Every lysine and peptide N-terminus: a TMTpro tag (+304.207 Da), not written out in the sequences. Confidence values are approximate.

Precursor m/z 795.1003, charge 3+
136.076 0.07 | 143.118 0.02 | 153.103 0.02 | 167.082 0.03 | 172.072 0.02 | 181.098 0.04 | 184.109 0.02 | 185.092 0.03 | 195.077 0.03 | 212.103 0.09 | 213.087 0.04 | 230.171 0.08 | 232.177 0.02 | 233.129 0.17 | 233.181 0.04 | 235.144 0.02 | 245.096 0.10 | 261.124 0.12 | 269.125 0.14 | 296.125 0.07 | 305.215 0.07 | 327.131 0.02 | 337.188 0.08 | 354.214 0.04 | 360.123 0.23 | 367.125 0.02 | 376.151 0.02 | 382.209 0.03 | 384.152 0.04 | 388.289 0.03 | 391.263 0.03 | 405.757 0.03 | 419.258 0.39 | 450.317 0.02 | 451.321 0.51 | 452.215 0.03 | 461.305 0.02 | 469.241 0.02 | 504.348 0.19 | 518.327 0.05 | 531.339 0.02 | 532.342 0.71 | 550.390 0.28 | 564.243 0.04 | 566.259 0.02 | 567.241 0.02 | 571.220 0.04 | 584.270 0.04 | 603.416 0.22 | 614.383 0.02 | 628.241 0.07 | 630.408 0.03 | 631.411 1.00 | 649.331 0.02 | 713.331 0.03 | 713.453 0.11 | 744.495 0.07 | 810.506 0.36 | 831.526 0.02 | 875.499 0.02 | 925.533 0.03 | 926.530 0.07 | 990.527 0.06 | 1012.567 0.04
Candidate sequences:
1. NLVPM(ox)DPNGLSDPYVK (prob. 99%)
Modified residues: oxidation on M5 | Chemical formula: C94[13C]14H173N21[15N]4O32S | Matched intensity: 86% | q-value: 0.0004 | Observed mass: 2382.279 Da | Order taken from the database: P4-M5, P7-L10
Peak annotations:
Imm-Y 136.076
int NG 172.072
int PN-CO 184.109
int DP-CO 185.092
int PN 212.103
int DP 213.087
int PY-CO 233.129
int PM(ox) 245.096
int PY 261.124
int PNG 269.125
intact tag 305.215
int DPN 327.131
int PM(ox)D 360.123
int DPY 376.151
int PNGL 382.209
int DPNG 384.152
a1 391.263
y4(2+) 405.757
b1 419.258
y1 451.321
int PNGLS 469.241
a2 504.348
b2 532.342
y2 550.390
int PM(ox)DPN 571.220
int PNGLSD 584.270
a3 603.416
b3-NH3 614.383
int PM(ox)DPNG 628.241
b3 631.411
y3 713.453
y4 810.506
b5 875.499
y5 925.533
b6-CH4SO 926.530
b6 990.527
y6 1012.567

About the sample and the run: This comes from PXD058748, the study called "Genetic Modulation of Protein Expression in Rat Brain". This sample is of Rattus norvegicus origin. The protein sample was treated with trypsin for digestion. Peptides were fragmented with HCD and the spectra were recorded on Orbitrap Fusion.